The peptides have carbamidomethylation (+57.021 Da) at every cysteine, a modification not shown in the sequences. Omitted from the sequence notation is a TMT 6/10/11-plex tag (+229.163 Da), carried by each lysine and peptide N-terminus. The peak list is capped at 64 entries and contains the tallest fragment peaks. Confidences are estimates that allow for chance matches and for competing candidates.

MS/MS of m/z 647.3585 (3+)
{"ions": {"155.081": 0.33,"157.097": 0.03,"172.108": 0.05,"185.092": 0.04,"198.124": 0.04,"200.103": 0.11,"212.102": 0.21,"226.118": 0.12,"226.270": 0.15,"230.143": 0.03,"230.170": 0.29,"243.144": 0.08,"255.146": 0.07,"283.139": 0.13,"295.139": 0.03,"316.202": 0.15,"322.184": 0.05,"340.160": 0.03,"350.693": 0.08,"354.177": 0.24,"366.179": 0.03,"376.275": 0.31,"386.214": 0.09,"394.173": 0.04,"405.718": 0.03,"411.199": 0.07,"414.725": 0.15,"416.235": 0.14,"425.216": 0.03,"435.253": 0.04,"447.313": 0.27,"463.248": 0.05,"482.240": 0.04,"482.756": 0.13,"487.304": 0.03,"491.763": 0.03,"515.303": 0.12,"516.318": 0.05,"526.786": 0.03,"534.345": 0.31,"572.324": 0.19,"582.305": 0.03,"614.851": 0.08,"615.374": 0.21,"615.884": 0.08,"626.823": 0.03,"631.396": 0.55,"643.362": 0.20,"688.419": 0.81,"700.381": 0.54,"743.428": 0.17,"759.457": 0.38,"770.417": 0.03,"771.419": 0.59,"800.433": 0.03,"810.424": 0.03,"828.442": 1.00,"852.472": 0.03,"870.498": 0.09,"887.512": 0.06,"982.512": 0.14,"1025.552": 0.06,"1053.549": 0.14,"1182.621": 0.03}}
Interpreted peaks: 376.275 y1, 447.313 y2, 534.345 y3, 631.396 y4, 316.202 y4^2, 688.419 y5, 759.457 y6, 887.512 y7, 416.235 b2, 515.303 b3, 572.324 b4, 643.362 b5, 700.381 b6, 771.419 b7, 828.442 b8, 982.512 b10, 1053.549 b11, 435.253 y7-H2O^2, 810.424 b8-H2O, 487.304 a3, 743.428 a7, 1025.552 a11, 155.081 internal GP, 157.097 internal VG, 172.108 internal AQ-CO, 185.092 internal PS, 200.103 internal AQ, 212.102 internal GPG, 226.118 internal AGP, 283.139 internal GAGP, 354.177 internal PGAQ, 425.216 internal PGAQA, 230.170 intact tag
Shortlist: {"GEVGAGAGPGAQAGPSAK": 0.99}
Matched intensity: 80% | Cleavages seen: 15 of 17 | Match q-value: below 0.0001 | Observed mass: 1939.054 Da | Residues the ladder does not order: G1-E2, P9-G10

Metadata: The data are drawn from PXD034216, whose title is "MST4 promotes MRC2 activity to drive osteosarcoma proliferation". The sample was obtained from Homo sapiens. Cell pellets lysed in SDT buffer, FASP trypsin digestion, TMT 6-plex labelling, high-pH reverse-phase fractionation, nanoLC C18 separation, Orbitrap data-dependent top10 HCD acquisition in positive mode. Sample conditions: strain: SaOS-2; material: osteosarcoma cells; tmt mix: MST4 overexpression and empty vector control, three replicates each. The sample was digested using trypsin. The instrument was Orbitrap Fusion, and the fragmentation method was HCD.